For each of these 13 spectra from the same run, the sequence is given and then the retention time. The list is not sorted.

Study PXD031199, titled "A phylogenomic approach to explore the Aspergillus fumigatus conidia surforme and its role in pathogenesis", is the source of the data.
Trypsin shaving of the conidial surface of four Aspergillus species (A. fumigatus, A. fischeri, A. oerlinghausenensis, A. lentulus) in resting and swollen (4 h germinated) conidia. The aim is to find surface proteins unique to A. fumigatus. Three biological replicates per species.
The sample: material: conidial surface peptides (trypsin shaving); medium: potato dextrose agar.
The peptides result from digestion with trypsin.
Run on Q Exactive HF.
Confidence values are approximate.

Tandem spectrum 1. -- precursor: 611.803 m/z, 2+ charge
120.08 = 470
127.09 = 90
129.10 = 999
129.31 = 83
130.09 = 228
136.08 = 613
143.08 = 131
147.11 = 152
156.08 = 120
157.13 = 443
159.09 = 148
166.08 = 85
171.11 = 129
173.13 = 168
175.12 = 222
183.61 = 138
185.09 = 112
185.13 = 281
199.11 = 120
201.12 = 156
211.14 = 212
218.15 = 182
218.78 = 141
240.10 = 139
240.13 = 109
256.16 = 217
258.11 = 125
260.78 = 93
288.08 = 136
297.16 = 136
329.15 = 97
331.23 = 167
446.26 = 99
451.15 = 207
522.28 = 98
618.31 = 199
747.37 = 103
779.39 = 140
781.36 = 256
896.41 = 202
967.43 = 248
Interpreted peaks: 129.10 (y1-H2O), 136.08 (immonium Y), 781.36 (y7), 967.43 (y9), 130.09 (y1-NH3), 256.16 (b3), 896.41 (y8), 618.31 (y6), 218.15 (y2), 331.23 (y3), 201.12 (y2-NH3), 147.11 (y1), 288.08 (internal-GDD), 143.08 (b2), 446.26 (y4)
Leading candidate: AAIADYGDDLAK
Certainty: 99%
Competing matches: n/a
Retention time: 41.0 min

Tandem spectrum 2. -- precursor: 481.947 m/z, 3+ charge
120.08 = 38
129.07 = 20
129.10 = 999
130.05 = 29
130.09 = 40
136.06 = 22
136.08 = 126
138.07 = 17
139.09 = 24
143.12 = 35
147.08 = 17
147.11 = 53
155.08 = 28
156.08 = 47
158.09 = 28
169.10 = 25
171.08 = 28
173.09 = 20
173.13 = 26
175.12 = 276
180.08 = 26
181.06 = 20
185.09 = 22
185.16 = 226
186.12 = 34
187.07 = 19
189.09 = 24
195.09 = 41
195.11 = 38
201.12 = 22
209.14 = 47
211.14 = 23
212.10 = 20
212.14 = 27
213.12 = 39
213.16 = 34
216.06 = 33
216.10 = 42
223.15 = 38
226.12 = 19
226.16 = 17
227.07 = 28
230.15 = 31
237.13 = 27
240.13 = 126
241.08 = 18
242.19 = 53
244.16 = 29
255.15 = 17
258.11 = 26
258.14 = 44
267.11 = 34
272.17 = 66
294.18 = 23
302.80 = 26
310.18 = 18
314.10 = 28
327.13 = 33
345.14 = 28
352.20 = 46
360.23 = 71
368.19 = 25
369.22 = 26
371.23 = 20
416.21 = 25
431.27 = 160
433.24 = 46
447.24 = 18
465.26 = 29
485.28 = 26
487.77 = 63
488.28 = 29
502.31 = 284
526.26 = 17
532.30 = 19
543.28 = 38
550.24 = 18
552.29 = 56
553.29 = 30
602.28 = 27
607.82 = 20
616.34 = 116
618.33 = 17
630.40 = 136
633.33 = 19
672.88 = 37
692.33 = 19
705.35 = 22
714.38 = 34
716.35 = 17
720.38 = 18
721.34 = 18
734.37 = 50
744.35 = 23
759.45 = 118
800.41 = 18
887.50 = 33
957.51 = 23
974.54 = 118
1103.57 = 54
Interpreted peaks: 502.31 (y5), 175.12 (y1), 185.16 (a2), 431.27 (y4), 630.40 (y6), 759.45 (y7), 974.54 (y9), 616.34 (y11++), 360.23 (y3), 487.77 (y9++), 552.29 (y10++), 1103.57 (y10), 543.28 (y10-H2O++), 672.88 (y12++), 213.16 (b2), 887.50 (y8), 327.13 (internal-ESQ-H2O), 345.14 (internal-ESQ), 158.09 (y1-NH3), 485.28 (y5-NH3), 957.51 (y9-NH3), 607.82 (y11-NH3++), 371.23 (y7-H2O++)
Leading candidate: VLKESQEKAAGKR
Certainty: 99%
Competing matches: n/a
Retention time: 22.1 min

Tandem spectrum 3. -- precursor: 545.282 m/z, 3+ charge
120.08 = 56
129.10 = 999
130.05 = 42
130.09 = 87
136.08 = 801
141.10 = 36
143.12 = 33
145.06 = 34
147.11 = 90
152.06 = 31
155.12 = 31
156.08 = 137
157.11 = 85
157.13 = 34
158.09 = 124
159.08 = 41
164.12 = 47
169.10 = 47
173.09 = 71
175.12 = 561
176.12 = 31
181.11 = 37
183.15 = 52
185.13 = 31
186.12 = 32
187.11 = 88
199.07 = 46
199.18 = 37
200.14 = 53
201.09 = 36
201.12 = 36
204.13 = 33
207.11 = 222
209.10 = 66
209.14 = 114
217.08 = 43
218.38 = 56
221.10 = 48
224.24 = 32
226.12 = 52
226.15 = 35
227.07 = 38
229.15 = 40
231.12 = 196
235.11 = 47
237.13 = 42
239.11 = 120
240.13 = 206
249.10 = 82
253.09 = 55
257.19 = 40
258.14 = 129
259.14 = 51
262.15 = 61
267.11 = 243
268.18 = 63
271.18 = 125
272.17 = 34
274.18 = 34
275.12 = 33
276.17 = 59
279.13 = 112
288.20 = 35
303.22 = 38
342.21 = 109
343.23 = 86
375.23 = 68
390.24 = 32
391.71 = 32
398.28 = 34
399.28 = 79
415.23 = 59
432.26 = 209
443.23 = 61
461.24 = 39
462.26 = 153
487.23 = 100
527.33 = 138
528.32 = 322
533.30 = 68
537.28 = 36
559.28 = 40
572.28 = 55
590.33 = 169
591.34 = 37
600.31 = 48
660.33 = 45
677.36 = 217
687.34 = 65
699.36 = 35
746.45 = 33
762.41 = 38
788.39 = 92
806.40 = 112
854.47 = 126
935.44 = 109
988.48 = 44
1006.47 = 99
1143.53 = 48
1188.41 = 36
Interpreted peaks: 136.08 (immonium Y), 175.12 (y1), 207.11 (a2), 677.36 (y7), 240.13 (internal-ASV-H2O), 590.33 (y6), 462.26 (y4), 258.14 (internal-ASV), 158.09 (y1-NH3), 806.40 (y8), 935.44 (y9), 1006.47 (y10), 788.39 (y8-H2O), 157.11 (y1-H2O), 533.30 (y5), 375.23 (y3), 276.17 (y2), 259.14 (y2-NH3), 1143.53 (y11), 660.33 (y7-NH3)
Leading candidate: YAKKHAEESGASVTR
Certainty: 99%
Competing matches: n/a
Retention time: 23.2 min

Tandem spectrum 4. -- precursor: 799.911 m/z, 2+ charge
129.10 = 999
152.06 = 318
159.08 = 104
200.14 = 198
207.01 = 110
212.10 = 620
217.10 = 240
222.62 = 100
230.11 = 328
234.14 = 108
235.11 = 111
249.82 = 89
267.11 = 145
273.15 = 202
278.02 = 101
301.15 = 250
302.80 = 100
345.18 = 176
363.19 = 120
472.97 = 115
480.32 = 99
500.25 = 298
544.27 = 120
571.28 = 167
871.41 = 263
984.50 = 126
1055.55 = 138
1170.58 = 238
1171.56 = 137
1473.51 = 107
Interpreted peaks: 129.10 (y1-H2O), 212.10 (b3-H2O), 230.11 (b3), 500.25 (y4), 871.41 (y8), 301.15 (b4), 1170.58 (y11), 273.15 (a4), 200.14 (internal-AK), 345.18 (y3-H2O), 571.28 (y5), 267.11 (internal-HE), 1055.55 (y10), 984.50 (y9), 363.19 (y3), 544.27 (b6), 234.14 (y2), 159.08 (b2)
Leading candidate: ASAAKDALGDKAHESK
Certainty: 99%
Competing matches: n/a
Retention time: 23.6 min

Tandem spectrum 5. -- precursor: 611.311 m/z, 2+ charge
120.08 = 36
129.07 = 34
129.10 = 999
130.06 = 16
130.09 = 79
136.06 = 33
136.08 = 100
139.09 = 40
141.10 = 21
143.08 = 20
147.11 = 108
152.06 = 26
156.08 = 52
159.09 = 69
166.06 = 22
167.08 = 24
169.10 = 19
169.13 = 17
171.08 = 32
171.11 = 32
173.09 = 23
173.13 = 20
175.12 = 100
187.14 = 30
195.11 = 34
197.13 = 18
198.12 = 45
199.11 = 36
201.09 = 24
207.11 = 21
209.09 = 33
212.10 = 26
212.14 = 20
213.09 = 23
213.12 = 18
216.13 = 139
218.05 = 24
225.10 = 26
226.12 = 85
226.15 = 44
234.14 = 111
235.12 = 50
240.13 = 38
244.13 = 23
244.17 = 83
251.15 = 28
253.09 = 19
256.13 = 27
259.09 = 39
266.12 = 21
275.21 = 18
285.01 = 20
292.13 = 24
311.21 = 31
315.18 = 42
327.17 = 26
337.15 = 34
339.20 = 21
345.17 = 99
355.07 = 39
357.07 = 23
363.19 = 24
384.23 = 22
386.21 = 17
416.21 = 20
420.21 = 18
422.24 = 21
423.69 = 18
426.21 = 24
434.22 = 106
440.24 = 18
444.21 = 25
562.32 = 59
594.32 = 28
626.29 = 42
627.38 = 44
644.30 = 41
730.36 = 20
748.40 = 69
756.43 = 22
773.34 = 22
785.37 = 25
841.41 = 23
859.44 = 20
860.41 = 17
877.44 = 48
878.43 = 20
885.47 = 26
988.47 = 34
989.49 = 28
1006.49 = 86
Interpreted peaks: 129.10 (y1-H2O), 216.13 (b2), 234.14 (y2), 147.11 (y1), 434.22 (y4), 345.17 (b3), 1006.49 (y8), 130.09 (y1-NH3), 748.40 (y6), 159.09 (immonium W), 562.32 (y5), 877.44 (y7), 198.12 (b2-H2O), 199.11 (b2-NH3), 988.47 (b8), 327.17 (b3-H2O), 363.19 (y3), 841.41 (b7-H2O), 416.21 (y4-H2O), 859.44 (b7), 860.41 (y7-NH3)
Leading candidate: SKEEWKAESK
Certainty: 99%
Competing matches: n/a
Retention time: 23.5 min

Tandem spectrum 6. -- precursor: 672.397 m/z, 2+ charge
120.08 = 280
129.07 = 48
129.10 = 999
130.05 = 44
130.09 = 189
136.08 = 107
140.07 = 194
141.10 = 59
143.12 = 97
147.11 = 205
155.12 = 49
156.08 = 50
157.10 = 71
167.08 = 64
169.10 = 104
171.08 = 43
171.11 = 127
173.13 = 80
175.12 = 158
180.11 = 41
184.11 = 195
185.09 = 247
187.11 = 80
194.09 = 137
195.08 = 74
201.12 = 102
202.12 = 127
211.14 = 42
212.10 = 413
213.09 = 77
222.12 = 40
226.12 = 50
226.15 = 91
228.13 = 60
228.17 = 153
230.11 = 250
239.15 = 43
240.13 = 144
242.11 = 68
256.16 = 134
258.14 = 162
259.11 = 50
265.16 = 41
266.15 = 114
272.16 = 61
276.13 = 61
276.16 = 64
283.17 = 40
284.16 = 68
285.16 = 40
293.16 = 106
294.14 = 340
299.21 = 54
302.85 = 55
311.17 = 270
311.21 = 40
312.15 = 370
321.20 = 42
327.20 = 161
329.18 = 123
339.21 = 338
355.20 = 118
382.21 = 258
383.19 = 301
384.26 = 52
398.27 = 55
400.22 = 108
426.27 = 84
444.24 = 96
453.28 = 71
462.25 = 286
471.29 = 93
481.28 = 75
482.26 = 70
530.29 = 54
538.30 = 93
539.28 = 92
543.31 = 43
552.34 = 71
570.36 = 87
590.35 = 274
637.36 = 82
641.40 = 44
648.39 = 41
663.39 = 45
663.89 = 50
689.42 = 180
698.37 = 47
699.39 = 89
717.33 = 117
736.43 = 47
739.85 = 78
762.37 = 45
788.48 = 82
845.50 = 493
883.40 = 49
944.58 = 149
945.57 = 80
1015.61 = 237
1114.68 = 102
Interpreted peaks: 129.10 (y1-H2O), 845.50 (y8), 212.10 (b2-H2O), 312.15 (b3-NH3), 383.19 (b4-NH3), 462.25 (y4), 590.35 (y5), 311.17 (b3-H2O), 382.21 (b4-H2O), 230.11 (b2), 1015.61 (y10), 147.11 (y1), 130.09 (y1-NH3), 689.42 (y6), 258.14 (y2-H2O), 327.20 (internal-VAVG), 228.17 (internal-VK), 944.58 (y9), 256.16 (internal-VGV), 171.11 (internal-VA), 202.12 (a2), 329.18 (b3), 400.22 (b4), 169.10 (internal-SV-H2O), 1114.68 (y11), 201.12 (internal-TV), 143.12 (internal-VA-CO), 444.24 (y4-H2O), 538.30 (b6-H2O), 539.28 (b6-NH3), 637.36 (b7-H2O), 788.48 (y7), 187.11 (internal-SV), 173.13 (internal-TV-CO), 213.09 (b2-NH3), 481.28 (b5-H2O), 157.10 (internal-VG), 482.26 (b5-NH3), 276.16 (y2), 272.16 (internal-TVA), 228.13 (internal-AVG), 384.26 (internal-GVVK), 663.89 (precursor-NH3++), 736.43 (b8-H2O), 663.39 (precursor-H2O++)
Leading candidate: QTVAVGVVKSVEK
Certainty: 99%
Competing matches: n/a
Retention time: 41.0 min

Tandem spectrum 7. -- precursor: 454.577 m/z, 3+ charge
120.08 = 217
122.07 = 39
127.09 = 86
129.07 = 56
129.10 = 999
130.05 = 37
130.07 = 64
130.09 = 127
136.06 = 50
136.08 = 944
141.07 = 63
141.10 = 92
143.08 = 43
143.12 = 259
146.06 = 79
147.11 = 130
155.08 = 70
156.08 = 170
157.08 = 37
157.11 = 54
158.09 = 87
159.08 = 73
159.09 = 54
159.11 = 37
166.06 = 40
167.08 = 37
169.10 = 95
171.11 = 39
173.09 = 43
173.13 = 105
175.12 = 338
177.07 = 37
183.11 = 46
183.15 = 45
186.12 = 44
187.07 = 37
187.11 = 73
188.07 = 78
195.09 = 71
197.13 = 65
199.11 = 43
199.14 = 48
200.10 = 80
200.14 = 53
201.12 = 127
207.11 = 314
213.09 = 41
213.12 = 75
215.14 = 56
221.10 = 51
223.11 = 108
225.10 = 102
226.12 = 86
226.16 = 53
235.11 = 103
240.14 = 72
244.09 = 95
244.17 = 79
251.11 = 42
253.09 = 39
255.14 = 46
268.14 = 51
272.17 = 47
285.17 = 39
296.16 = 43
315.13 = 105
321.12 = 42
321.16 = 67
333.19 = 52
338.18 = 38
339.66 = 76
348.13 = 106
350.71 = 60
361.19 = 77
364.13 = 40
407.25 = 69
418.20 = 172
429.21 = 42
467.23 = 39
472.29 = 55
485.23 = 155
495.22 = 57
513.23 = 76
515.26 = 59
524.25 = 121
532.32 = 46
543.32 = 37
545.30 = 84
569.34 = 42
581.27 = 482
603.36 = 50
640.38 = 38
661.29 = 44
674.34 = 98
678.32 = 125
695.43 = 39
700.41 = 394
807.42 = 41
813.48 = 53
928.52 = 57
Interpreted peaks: 136.08 (immonium Y), 700.41 (y7), 175.12 (y1), 207.11 (a2), 315.13 (internal-AQD), 235.11 (b2), 158.09 (y1-NH3), 240.14 (internal-PAA), 407.25 (y8++), 350.71 (y7++), 928.52 (y9), 157.11 (y1-H2O), 813.48 (y8), 333.19 (y3), 603.36 (y6), 532.32 (y5)
Leading candidate: YAAQDIPAAKSAR
Certainty: 99%
Competing matches: n/a
Retention time: 28.0 min

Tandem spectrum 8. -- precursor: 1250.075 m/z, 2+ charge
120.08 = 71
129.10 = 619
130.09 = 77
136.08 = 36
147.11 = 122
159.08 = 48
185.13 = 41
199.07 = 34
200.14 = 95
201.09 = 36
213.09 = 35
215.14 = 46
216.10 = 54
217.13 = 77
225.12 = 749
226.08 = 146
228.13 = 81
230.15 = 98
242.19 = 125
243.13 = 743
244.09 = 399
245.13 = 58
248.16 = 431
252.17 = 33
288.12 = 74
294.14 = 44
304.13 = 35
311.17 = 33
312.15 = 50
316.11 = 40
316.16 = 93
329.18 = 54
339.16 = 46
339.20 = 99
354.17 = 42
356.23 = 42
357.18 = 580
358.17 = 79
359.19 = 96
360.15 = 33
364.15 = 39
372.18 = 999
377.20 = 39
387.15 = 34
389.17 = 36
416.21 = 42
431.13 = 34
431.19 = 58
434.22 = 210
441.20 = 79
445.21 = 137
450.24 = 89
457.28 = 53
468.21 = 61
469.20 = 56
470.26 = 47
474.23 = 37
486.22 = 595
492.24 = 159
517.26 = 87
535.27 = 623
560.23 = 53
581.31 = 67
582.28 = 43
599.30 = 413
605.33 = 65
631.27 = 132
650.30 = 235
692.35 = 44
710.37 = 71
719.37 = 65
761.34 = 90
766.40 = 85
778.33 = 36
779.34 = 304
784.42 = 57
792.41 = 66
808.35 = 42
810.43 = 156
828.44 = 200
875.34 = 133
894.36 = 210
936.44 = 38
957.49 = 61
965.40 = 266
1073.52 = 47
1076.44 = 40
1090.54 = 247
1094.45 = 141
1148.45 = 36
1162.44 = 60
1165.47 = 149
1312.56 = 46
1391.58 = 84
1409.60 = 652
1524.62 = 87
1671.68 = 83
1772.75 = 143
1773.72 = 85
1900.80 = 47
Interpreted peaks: 372.18 (b3), 225.12 (b2-H2O), 243.13 (b2), 1409.60 (y13), 535.27 (y5), 129.10 (y1-H2O), 486.22 (b4), 357.18 (internal-IEN), 248.16 (y2), 599.30 (b5), 244.09 (internal-EN), 779.34 (y7), 965.40 (y9), 1090.54 (b9), 650.30 (y6), 434.22 (y4), 894.36 (y8), 828.44 (b7), 492.24 (internal-KTFD), 810.43 (b7-H2O), 1165.47 (y11), 226.08 (internal-EN-H2O), 1772.75 (y16), 1094.45 (y10), 445.21 (internal-PFAE), 631.27 (internal-PFAEAD), 242.19 (internal-LK), 147.11 (y1), 230.15 (y2-H2O), 359.19 (y3-H2O), 200.14 (internal-NL-CO), 316.16 (internal-PFA), 761.34 (y7-H2O), 1524.62 (y14), 517.26 (y5-H2O), 1671.68 (y15), 228.13 (internal-NL), 217.13 (internal-PF-CO), 130.09 (y1-NH3), 288.12 (internal-TGE), 120.08 (immonium F), 710.37 (b6-NH3), 468.21 (b4-H2O), 957.49 (b8-H2O), 245.13 (internal-PF), 431.19 (internal-DPFA), 469.20 (b4-NH3), 216.10 (internal-EN-CO), 457.28 (internal-NLKT), 159.08 (internal-TG), 470.26 (internal-IENL), 339.16 (internal-IEN-H2O), 215.14 (a2), 582.28 (b5-NH3), 416.21 (y4-H2O), 356.23 (internal-NLK), 354.17 (b3-H2O), 1076.44 (y10-H2O), 316.11 (internal-EAD), 364.15 (internal-TFD), 377.20 (y3), 389.17 (internal-TGET), 201.09 (internal-AE), 1148.45 (y11-NH3), 213.09 (internal-DP), 387.15 (internal-AEAD), 360.15 (internal-FDP)
Leading candidate: [Acetyl]-SIENLKTFDPFAEADEDTGETK
Certainty: 99%
Competing matches: n/a
Retention time: 61.6 min

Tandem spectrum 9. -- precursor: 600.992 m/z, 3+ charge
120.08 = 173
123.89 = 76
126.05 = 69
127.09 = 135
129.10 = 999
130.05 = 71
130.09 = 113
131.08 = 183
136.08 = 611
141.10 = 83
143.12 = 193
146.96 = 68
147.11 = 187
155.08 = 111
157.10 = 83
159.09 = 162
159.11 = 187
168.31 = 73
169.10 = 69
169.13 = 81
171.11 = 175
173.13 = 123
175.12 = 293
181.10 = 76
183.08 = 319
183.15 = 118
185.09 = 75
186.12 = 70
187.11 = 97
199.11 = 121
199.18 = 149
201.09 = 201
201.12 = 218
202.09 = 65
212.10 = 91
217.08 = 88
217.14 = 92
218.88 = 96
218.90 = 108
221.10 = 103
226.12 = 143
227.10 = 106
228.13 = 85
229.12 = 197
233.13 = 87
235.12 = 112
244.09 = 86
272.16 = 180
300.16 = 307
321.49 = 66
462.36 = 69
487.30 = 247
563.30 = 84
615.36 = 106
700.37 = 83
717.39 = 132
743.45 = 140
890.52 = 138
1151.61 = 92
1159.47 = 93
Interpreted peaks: 129.10 (y1-H2O), 183.08 (b2-H2O), 300.16 (b3), 487.30 (y4), 201.09 (b2), 147.11 (y1), 272.16 (a3), 120.08 (immonium F), 743.45 (y6), 890.52 (y7), 130.09 (y1-NH3), 615.36 (y5), 130.05 (b1)
Leading candidate: [Acetyl]-SAVVEAPSQFKQPSRK
Certainty: 99%
Competing matches: n/a
Retention time: 41.6 min

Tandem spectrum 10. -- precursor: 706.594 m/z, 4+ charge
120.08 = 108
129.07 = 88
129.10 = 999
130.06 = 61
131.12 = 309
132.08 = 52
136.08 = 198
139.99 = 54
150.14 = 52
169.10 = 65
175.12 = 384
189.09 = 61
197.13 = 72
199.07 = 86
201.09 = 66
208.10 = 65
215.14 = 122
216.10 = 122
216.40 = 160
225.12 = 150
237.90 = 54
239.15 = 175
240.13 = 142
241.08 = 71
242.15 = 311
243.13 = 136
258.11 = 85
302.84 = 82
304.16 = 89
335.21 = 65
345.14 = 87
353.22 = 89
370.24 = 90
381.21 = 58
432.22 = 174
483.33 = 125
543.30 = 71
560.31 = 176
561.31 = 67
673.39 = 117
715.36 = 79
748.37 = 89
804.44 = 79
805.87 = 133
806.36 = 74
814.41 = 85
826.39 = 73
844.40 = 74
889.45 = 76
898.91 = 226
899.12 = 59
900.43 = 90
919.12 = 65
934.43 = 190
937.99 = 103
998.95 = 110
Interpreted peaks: 175.12 (y1), 242.15 (b2), 898.91 (y14++), 136.08 (immonium Y), 934.43 (y15++), 560.31 (y4), 432.22 (y3), 225.12 (b2-NH3), 805.87 (y12++), 483.33 (b4), 673.39 (y5), 998.95 (y16++), 370.24 (b3), 748.37 (y11++), 353.22 (b3-NH3), 304.16 (y2), 345.14 (internal-ESQ), 258.11 (internal-EAG), 804.44 (y6), 208.10 (y3-NH3++)
Leading candidate: IQKLESQEAGEDENREYMLKQER
Certainty: 99%
Competing matches: n/a
Retention time: 38.6 min

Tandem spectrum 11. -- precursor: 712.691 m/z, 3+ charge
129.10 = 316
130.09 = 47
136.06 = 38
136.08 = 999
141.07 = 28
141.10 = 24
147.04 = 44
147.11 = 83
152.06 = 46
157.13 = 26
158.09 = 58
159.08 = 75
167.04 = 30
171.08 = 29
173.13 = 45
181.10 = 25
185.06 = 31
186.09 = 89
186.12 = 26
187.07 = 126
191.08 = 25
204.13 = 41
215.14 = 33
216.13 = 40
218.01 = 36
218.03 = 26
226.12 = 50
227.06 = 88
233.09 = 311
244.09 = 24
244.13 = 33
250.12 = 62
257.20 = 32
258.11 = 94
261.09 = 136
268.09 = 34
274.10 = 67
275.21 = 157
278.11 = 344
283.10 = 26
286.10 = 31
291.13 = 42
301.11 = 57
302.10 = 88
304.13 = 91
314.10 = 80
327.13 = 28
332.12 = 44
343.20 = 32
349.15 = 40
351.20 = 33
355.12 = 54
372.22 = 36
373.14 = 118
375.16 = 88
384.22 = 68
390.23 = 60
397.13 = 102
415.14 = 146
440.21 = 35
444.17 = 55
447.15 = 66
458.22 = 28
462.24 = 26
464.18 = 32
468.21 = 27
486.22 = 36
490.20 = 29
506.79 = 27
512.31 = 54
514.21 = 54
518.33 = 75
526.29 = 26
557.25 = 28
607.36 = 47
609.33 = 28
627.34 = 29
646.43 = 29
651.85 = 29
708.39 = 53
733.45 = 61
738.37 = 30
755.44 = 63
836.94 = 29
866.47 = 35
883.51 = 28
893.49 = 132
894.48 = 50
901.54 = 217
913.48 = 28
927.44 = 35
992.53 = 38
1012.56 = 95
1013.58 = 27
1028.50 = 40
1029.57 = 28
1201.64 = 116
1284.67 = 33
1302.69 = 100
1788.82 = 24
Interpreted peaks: 136.08 (immonium Y), 278.11 (b2), 129.10 (y1-H2O), 901.54 (y8), 275.21 (y2), 261.09 (b2-NH3), 187.07 (internal-AD), 373.14 (internal-ADAD), 1201.64 (y11), 1302.69 (y12), 1012.56 (y9-NH3), 258.11 (internal-ADA), 186.09 (internal-NA), 302.10 (internal-DAD), 147.11 (y1), 159.08 (internal-TG), 518.33 (y4), 384.22 (internal-PASK), 274.10 (internal-TGD), 447.15 (b4-NH3), 250.12 (a2), 733.45 (y6), 390.23 (y3), 158.09 (internal-NA-CO), 301.11 (internal-NAD), 512.31 (internal-PASKK), 708.39 (y13++), 226.12 (internal-QP), 130.09 (y1-NH3), 332.12 (b3-NH3), 216.13 (internal-SK), 349.15 (b3), 372.22 (y3-H2O), 215.14 (internal-LT), 1284.67 (y12-H2O), 244.13 (internal-KD), 257.20 (y2-H2O), 343.20 (internal-ALTG), 464.18 (b4), 646.43 (y5), 836.94 (y16++), 651.85 (y12++), 141.07 (internal-TG-H2O), 506.79 (y9-NH3++)
Leading candidate: YNADADALTGDQPASKKDKK
Certainty: 99%
Competing matches: n/a
Retention time: 29.5 min

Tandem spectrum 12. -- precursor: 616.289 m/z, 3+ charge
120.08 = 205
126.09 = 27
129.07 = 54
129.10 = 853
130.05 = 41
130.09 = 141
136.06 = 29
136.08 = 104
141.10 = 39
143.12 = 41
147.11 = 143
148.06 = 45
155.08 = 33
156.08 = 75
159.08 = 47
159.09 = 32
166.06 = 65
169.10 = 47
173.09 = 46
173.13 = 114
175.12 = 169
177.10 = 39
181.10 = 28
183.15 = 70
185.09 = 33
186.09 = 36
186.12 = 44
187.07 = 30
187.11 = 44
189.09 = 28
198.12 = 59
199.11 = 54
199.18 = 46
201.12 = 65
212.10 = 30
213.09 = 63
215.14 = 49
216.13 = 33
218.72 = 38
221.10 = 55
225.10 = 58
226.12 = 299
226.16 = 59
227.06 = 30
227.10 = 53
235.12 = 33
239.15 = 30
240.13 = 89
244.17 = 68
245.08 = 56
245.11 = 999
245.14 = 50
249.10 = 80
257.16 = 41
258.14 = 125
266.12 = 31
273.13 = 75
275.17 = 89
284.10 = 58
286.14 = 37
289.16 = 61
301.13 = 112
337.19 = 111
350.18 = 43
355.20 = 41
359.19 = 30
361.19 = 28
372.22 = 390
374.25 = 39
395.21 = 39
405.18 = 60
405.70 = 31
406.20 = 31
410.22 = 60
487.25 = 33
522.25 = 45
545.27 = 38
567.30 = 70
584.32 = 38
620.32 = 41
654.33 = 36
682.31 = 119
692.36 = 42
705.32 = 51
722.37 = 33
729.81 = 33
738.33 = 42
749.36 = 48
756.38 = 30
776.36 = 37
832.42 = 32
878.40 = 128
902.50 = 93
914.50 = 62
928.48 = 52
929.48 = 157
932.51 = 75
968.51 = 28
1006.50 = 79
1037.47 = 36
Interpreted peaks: 129.10 (y1-H2O), 372.22 (y3), 226.12 (b3-NH3), 120.08 (immonium F), 147.11 (y1), 130.09 (y1-NH3), 258.14 (y2-NH3), 275.17 (y2), 273.13 (b6++), 705.32 (y6), 169.10 (b2-NH3), 186.12 (b2), 738.33 (b15++), 257.16 (y2-H2O), 355.20 (y3-NH3), 177.10 (b4-H2O++), 545.27 (b6), 776.36 (y7), 1037.47 (y10), 729.81 (b15-NH3++), 487.25 (y4), 405.70 (b8++)
Leading candidate: KGGQSSHQGGFASMDPQK
Certainty: 99%
Competing matches: n/a
Retention time: 29.0 min

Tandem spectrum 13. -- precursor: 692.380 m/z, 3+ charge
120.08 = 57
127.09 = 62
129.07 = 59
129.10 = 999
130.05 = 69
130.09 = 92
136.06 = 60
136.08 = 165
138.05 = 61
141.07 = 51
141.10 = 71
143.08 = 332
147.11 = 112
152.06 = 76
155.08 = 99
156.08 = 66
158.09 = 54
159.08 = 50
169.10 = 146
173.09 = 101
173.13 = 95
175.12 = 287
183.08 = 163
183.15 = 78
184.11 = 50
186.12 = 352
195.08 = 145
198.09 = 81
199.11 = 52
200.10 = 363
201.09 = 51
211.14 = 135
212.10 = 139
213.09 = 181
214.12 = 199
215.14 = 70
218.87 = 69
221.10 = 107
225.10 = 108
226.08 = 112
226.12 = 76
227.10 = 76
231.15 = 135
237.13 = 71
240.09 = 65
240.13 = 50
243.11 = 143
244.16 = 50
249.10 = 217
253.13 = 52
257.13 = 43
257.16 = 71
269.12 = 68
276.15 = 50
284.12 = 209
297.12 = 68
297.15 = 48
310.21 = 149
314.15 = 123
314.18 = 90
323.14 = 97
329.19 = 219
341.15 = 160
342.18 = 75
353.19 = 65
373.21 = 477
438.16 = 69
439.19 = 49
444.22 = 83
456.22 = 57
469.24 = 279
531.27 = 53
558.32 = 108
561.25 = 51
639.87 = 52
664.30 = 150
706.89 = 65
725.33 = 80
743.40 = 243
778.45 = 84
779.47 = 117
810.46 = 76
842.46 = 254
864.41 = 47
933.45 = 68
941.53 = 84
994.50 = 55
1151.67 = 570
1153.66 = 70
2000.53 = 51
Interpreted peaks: 129.10 (y1-H2O), 1151.67 (y11), 373.21 (y3), 186.12 (a3), 143.08 (b2), 469.24 (internal-PDAGK), 842.46 (y8), 743.40 (y7), 284.12 (internal-PDA), 214.12 (b3), 341.15 (internal-PDAG), 310.21 (internal-PLV), 243.11 (internal-GQG), 314.15 (internal-AQN), 147.11 (y1), 558.32 (y5), 130.09 (y1-NH3), 314.18 (a4), 810.46 (y16++), 342.18 (b4), 257.16 (internal-AGK), 456.22 (b5), 276.15 (y2), 439.19 (b5-NH3)
Leading candidate: AAAQNPDAGKPLVVGQGKPEK
Certainty: 99%
Competing matches: n/a
Retention time: 30.6 min